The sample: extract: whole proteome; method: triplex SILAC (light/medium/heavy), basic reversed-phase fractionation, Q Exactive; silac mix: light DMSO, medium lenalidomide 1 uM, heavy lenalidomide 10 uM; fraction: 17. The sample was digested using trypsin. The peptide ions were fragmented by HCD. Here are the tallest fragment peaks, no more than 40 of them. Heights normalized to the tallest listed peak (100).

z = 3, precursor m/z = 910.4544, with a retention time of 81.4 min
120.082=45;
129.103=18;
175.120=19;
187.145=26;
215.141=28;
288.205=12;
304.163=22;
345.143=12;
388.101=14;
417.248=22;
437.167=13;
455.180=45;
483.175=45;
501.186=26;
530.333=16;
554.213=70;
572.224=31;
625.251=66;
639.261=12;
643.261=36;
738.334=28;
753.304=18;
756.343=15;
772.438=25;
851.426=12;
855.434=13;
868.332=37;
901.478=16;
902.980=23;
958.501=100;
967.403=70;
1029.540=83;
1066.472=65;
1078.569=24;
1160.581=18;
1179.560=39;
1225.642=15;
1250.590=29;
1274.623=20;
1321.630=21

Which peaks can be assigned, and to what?
958.501 y(8); 1029.540 y(9); 120.082 immonium F; 215.141 b(2); 187.145 a(2); 772.438 y(6); 1078.569 b(9); 304.163 y(2); 417.248 y(3); 1274.623 y(11); 175.120 y(1); 1160.581 y(10); 530.333 y(4); 901.478 y(7); 1225.642 b(10); 345.143 internal-TEN

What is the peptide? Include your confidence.
TLIKLC(cam)YDAFTENMAGENQLLER (firm)

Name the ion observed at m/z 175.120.
m/z 175.120 is assigned as y(1), that is, the last residue (R), charge 1+.